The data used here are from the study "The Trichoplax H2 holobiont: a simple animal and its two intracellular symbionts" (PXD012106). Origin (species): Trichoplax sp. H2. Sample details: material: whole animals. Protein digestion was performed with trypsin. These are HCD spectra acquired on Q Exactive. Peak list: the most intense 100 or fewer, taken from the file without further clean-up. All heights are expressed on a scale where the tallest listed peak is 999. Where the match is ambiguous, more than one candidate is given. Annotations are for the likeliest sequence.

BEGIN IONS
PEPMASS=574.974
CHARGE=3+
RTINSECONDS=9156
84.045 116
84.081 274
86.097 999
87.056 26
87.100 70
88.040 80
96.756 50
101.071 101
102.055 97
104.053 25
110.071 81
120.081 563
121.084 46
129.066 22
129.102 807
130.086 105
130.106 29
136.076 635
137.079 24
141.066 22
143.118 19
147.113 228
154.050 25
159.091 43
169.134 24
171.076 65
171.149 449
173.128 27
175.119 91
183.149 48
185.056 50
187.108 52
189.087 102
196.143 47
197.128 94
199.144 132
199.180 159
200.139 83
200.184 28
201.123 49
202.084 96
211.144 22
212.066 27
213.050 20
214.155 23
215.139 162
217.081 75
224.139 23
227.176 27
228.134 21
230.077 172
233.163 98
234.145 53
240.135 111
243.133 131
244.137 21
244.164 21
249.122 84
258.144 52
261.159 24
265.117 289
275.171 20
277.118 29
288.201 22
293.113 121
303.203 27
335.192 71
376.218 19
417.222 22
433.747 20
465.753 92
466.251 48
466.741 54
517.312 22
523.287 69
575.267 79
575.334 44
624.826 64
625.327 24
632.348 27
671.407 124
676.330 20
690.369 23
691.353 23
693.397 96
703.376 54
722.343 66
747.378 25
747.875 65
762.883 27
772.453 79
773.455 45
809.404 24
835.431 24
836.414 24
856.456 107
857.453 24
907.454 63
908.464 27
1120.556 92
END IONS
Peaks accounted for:
- 84.045: E-H2O immonium
- 84.081: K-NH3 immonium
- 86.097: L/I immonium
- 87.100: L/I immonium M+1
- 88.040: D immonium
- 101.071: Q immonium
- 102.055: E immonium
- 120.081: F immonium
- 121.084: F immonium M+1
- 129.102: y1-H2O
- 130.086: y1-NH3
- 130.106: y1-H2O M+1
- 147.113: y1
- 159.091: y3-H2O²⁺
- 171.149: a2
- 199.144: b2
- 234.145: y2
- 335.192: y3
- 624.826: y11²⁺
- 625.327: y11²⁺ M+1
- 691.353: y6
- 762.883: y13²⁺
- 1120.556: y10
Suggested sequence: VVFEKPFGQDLQTSK
P(correct): 99%
PTMs: none | Chemical formula: C79H123N19O24 | Protein match: Glucose-6-phosphate 1-dehydrogenase (TRIADDRAFT_20384, B3RLE2) | Location: 181-195 | Neutral mass: 1721.900 Da | Order not fixed by the main ion series: F3-E4, P6-Q9, D10-Q12